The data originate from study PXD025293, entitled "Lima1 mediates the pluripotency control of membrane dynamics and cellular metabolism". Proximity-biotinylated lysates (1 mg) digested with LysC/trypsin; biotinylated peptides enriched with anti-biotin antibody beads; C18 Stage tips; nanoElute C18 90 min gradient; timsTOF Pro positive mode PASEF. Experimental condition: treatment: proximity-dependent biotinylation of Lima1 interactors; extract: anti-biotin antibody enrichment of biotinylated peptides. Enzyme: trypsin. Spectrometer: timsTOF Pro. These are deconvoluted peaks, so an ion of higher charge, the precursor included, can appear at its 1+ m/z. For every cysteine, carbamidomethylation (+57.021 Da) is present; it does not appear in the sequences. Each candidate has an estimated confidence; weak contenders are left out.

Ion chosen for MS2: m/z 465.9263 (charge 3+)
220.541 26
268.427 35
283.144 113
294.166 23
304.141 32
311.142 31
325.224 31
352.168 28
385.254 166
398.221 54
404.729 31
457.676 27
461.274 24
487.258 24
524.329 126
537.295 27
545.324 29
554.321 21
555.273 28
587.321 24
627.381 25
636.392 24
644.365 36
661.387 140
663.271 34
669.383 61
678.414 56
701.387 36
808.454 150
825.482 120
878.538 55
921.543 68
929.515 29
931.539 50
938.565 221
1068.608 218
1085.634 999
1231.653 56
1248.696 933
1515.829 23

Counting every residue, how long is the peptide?
10 amino acid residues.

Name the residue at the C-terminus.
It is arginine (R).

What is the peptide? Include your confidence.
FYFLFHRPLR
Estimated probability: 0.99

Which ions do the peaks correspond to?
y8 (1085.63); y9 (1248.70); y7 (938.57); y8-17 (1068.61); y3 (385.25); y6-17 (808.45); y5-17 (661.39); y4-17 (524.33); y6 (825.48); a2 (283.14); y7-17 (921.54); y5 (678.41); LFH internal (398.22); y6-17^2+ (404.73); b2 (311.14); y7-17^2+ (461.27); HR internal (294.17); LFHR internal (554.32)

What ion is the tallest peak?
m/z 1085.634: y8, the last 8 residues (FLFHRPLR), charge 1+.